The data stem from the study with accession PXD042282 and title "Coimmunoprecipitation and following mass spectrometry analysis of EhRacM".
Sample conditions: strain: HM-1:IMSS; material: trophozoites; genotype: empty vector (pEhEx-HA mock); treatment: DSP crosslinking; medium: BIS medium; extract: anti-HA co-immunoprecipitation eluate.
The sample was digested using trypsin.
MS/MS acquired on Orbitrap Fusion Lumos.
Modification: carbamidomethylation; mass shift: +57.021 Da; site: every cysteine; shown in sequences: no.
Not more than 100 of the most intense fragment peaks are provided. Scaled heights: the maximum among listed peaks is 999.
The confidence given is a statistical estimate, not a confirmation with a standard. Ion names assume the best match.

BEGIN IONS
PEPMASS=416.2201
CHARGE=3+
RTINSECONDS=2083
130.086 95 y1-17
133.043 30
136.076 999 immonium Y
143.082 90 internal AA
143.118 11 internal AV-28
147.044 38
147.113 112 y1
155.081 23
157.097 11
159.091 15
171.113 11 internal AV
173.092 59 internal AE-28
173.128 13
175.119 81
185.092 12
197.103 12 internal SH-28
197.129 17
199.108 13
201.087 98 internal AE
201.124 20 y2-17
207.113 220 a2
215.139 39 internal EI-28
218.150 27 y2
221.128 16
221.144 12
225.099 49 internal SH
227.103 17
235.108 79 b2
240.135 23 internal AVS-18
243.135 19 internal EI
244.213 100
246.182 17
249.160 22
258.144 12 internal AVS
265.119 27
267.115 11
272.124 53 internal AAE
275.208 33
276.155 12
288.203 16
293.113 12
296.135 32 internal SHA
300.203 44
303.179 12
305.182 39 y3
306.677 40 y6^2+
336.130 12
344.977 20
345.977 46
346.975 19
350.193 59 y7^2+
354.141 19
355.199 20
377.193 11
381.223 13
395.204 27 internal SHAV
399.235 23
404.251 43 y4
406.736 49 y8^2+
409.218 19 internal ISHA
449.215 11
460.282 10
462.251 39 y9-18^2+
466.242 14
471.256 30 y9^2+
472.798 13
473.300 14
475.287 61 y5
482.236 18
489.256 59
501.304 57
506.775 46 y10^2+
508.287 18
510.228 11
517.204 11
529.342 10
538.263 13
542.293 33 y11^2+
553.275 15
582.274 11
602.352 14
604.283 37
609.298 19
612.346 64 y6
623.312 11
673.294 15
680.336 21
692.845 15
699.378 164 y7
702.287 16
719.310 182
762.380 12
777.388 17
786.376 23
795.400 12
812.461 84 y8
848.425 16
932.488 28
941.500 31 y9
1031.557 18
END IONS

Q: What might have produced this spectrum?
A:
* YAAEISHAVSAK, firm
Apparently also in the isolation window: IYESHVGICTPEKK, 4+, precursor 415.97. Ions: 275.208 = y2; 501.304 = y4; 602.352 = y5; 762.380 = y6; 786.376 = b7; 932.488 = y8; 1031.557 = y9